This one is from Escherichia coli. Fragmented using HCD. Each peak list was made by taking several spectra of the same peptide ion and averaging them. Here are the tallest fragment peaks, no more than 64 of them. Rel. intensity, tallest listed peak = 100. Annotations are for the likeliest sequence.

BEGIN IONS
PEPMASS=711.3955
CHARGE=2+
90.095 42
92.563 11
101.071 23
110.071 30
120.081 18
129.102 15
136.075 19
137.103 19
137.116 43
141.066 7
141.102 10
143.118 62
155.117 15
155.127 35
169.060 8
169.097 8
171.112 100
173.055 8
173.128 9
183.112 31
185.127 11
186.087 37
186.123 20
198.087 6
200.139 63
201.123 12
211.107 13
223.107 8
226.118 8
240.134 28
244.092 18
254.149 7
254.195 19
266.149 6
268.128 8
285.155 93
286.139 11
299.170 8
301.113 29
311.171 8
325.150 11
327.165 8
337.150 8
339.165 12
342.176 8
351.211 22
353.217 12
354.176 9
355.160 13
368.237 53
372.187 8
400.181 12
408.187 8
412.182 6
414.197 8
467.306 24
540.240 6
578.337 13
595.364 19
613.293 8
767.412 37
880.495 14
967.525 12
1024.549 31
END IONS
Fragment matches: [(155.127, "y1 +K(+8.01)"), (254.195, "y2 +V"), (368.237, "y3 +N"), (467.306, "y4 +V"), (595.364, "y5 +Q"), (767.412, "y7 +GD"), (880.495, "y8 +L"), (967.525, "y9 +S"), (1024.549, "y10 +G"), (171.112, "b2 +VA"), (285.155, "b3 +N"), (137.116, "y1-H2O"), (351.211, "y3-NH3"), (578.337, "y5-NH3"), (268.128, "b3-NH3"), (143.118, "a2"), (173.055, "internal-GD"), (173.128, "internal-SL-CO"), (183.112, "internal-SL-H2O"), (186.087, "internal-AN"), (201.123, "internal-SL"), (244.092, "internal-DQ"), (286.139, "internal-LGD"), (299.170, "internal-ANL"), (301.113, "internal-GDQ"), (342.176, "internal-QVN"), (372.187, "internal-NLGS"), (400.181, "internal-GDQV"), (414.197, "internal-LGDQ"), (101.071, "immonium Q")]
First choice: VANLGSLGDQVNVK(+8.01), very strong
PTMs: a heavy SILAC label on K14
Formula: C54[13C]6H104N16[15N]2O21
Explained intensity: 62%
Cleavages seen: 11 of 13
Protein: Large ribosomal subunit protein bL9 (rplI, P0A7R1)
Organism: Escherichia coli